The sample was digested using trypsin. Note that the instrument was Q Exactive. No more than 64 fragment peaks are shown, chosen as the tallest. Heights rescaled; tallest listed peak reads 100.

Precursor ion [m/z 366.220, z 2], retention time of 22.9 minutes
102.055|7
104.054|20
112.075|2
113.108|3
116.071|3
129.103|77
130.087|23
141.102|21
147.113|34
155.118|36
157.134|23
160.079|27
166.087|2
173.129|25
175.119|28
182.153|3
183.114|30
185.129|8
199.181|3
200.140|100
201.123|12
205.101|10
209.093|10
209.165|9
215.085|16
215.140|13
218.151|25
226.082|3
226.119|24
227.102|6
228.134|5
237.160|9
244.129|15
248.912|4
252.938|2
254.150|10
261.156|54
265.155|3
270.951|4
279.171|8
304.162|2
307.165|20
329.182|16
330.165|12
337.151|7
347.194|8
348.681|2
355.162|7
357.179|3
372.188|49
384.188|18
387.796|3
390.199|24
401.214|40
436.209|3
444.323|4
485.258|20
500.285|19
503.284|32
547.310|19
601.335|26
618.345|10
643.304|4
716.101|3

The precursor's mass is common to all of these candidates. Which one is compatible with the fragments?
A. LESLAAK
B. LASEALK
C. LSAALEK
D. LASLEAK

The answer is LASLEAK, option D. Number of matched b and y ions: 4 for A, 4 for B, 3 for C and 6 for D.

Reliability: good, 95%
What each peak is: 102.055 is E immonium, 129.103 is y1-H2O, 130.087 is y1-NH3, 147.113 is y1, 157.134 is a2, 185.129 is b2, 200.140 is y2-H2O, 201.123 is y2-NH3, 218.151 is y2, 254.150 is b3-H2O, 265.155 is y5-H2O++, 329.182 is y3-H2O, 330.165 is y3-NH3, 347.194 is y3, 547.310 is y5, 618.345 is y6